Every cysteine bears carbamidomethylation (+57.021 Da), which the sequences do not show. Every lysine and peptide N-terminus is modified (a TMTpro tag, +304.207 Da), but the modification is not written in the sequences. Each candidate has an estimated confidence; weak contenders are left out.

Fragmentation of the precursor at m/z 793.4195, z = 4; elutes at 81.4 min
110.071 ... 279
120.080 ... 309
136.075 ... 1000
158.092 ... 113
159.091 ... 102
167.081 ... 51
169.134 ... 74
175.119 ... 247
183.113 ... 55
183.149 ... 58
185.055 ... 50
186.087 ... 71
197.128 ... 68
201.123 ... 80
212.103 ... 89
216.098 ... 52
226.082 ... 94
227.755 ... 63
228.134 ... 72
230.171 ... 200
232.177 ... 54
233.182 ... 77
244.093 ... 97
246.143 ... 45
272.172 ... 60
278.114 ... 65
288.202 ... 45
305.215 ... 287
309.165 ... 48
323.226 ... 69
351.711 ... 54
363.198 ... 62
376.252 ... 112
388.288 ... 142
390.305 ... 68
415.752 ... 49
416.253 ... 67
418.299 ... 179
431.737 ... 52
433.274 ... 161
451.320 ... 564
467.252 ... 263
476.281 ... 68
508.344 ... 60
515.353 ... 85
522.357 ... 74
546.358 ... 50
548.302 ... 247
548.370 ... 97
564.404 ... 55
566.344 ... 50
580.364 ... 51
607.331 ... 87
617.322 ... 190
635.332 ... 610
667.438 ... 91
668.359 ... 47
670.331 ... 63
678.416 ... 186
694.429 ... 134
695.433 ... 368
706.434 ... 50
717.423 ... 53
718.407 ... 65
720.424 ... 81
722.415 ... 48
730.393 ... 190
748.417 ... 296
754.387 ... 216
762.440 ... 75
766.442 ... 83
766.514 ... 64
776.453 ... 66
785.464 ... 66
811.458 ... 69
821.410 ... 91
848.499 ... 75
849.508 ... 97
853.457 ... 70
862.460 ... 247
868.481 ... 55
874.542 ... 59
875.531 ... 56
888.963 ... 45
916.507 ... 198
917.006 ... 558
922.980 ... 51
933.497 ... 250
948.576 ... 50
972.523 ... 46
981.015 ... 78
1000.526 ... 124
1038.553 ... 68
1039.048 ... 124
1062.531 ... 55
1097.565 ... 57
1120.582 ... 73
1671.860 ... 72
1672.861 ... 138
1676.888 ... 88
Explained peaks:
m/z 120.08: imm. F
m/z 136.08: imm. Y
m/z 158.09: y1-NH3
m/z 175.12: y1
m/z 305.22: whole tag
m/z 363.20: y3
m/z 433.27: b1
m/z 476.28: y4
m/z 548.30: b2
m/z 607.33: y5
m/z 617.32: b3-H2O
m/z 635.33: b3
m/z 720.42: a4
m/z 748.42: b4
m/z 754.39: y6
m/z 853.46: y7
m/z 862.46: b5
m/z 916.51: y13²⁺
m/z 933.50: b6
m/z 972.52: y14-NH3²⁺
m/z 1000.53: y8
Ranking:
1. QDSINAYNEPNSTKFVFMLSTR (prob. 99%)
Modifications: only the fixed ones | Molecular formula: C128[13C]14H222N32[15N]4O43S | Error: +4.0 ppm | Protein's organism: Homo sapiens | Observed mass: 3169.649 Da

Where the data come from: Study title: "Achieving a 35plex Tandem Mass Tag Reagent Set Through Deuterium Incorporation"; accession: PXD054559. Source species: Homo sapiens. Protease: trypsin. MS2 fragmentation method: HCD.